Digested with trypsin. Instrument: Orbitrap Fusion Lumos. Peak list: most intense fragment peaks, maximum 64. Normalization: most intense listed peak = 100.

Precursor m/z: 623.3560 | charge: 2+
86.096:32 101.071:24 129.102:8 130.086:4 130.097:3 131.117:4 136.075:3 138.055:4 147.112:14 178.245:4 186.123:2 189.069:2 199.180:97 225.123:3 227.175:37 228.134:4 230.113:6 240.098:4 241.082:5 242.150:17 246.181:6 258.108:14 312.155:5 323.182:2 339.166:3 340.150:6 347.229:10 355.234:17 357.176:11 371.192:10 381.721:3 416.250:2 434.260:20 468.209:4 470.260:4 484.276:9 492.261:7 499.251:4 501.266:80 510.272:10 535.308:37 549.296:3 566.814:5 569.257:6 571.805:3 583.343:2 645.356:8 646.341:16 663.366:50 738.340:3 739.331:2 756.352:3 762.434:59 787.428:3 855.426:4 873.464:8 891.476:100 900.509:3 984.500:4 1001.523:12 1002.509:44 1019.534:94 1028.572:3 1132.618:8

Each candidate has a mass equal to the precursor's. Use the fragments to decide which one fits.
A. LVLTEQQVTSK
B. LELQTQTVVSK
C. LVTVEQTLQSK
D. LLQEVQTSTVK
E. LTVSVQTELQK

Answer: D

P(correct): 99%
Peak annotations: y8+ 891.476; a2+ 199.180; y9+ 1019.534; y9-H2O++ 501.266; y7+ 762.434; y6+ 663.366; y9-NH3+ 1002.509; y5+ 535.308; b2+ 227.175; imm L/I 86.096; imm Q 101.071; y4+ 434.260; b3+ 355.234; internal LQ 242.150; y6-NH3+ 646.341; y1+ 147.112; internal QE 258.108; y9-H2O+ 1001.523; internal QEV 357.176; y3+ 347.229; internal LQE 371.192; y9++ 510.272; b4+ 484.276; y8-H2O+ 873.464; y10+ 1132.618; y6-H2O+ 645.356; y1-H2O+ 129.102; y2+ 246.181; internal QT 230.113; y10++ 566.814; internal QE-H2O 240.098; internal VQ 228.134; y1-NH3+ 130.086; internal LQEV 470.260; internal QEV-H2O 339.166; y7++ 381.721; y4-H2O+ 416.250; y6-H2O++ 323.182; b5+ 583.343